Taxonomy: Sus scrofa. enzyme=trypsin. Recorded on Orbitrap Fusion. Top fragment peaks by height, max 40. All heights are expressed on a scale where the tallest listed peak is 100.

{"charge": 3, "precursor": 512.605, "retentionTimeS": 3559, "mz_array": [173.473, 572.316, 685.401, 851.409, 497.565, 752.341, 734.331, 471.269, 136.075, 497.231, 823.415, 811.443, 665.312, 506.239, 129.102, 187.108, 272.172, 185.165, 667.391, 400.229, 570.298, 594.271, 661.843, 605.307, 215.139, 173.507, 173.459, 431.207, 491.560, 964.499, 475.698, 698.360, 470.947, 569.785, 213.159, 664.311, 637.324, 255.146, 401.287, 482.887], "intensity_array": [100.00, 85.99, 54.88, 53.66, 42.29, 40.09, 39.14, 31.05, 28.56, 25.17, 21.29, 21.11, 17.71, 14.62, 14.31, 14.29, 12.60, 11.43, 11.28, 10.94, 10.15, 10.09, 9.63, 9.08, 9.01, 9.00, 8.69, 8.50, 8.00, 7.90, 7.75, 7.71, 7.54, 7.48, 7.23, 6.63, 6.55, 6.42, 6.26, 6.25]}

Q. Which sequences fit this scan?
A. RC[Carboxymethyl]LYASVLTAQPR
ID confidence: almost certain

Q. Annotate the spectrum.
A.
y2: 272.172
y3: 400.229
y4: 471.269
y5: 572.316
y6: 685.401
b3: 431.207
b4: 594.271
b5: 665.312
b6: 752.341
b7: 851.409
b8: 964.499
y2-NH3: 255.146
y6-H2O: 667.391
b6-H2O: 734.331
a7: 823.415
int(VL-CO): 185.165
int(SV): 187.108
int(VL): 213.159
int(LT): 215.139
Imm-Y: 136.075

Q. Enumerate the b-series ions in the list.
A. b3, b4, b5, b6, b7 and b8.

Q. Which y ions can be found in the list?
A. y2, y3, y4, y5 and y6.

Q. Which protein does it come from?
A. Elongation factor 2 (A0A8D1M3L4), residues 754 to 766 (not unique: other genes encoding it, 2).

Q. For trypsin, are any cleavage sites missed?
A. The chain stayed uncut after R1, which makes 1.